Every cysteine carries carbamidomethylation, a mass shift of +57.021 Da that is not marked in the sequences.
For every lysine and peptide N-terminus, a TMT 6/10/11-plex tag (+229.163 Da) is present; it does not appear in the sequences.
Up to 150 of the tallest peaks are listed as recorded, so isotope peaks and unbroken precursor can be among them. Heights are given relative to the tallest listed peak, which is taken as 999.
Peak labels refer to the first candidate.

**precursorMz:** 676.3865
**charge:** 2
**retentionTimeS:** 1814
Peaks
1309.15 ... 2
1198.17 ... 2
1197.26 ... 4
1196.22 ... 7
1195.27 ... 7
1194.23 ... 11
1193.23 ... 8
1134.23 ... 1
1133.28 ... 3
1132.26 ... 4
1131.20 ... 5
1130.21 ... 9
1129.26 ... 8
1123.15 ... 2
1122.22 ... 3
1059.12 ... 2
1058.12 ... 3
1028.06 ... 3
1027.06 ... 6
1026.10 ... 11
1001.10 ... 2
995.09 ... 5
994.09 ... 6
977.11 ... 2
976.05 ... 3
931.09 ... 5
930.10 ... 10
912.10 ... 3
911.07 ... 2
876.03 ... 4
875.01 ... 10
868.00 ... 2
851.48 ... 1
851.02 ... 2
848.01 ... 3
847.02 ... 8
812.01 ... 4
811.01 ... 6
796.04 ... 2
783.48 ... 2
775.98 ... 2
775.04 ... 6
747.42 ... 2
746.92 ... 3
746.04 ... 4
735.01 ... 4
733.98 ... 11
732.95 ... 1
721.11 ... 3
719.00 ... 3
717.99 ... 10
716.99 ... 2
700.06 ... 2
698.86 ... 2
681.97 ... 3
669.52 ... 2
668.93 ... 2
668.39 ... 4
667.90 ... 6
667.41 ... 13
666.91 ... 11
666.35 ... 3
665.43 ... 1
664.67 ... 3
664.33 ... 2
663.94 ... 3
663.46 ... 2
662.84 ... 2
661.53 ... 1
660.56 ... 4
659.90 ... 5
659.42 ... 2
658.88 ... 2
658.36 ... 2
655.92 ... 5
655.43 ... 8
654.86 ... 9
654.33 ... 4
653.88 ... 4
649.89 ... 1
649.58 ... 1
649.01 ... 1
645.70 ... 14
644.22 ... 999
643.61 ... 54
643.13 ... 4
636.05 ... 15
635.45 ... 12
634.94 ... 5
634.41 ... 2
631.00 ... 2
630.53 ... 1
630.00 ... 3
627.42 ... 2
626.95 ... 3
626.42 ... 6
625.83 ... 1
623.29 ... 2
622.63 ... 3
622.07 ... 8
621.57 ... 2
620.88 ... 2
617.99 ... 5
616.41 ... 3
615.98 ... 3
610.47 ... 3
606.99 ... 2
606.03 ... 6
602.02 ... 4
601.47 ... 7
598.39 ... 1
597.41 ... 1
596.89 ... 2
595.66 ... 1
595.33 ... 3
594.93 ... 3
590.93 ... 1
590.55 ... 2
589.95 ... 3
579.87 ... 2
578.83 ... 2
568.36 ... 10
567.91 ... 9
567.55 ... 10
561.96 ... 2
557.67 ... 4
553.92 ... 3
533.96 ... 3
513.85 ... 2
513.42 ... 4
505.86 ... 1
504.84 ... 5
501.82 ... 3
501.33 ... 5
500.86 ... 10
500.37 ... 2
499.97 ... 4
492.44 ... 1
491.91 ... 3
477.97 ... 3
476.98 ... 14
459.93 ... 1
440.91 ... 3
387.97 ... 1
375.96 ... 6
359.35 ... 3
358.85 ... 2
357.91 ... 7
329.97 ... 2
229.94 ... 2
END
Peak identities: nothing assigned
Leading candidate: QM(ox)IQETK
Est. probability: 0.90
Modifications: oxidation on M2
Formula: C52[13C]8H104N12[15N]2O18S
Calculated monoisotopic mass: 1350.7583 Da
Explained intensity: 0%
Observed mass: 1350.758 Da
Residues the ladder does not order: Q1-K7

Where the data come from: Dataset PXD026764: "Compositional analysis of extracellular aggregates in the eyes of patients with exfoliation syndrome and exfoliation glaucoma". Derived from Homo sapiens. The sample: material: lens capsule; fraction: 17% acetonitrile elution step. Enzyme: trypsin. The instrument was Orbitrap Fusion, and the fragmentation method was CID. Fragment tolerance: 0.5 m/z.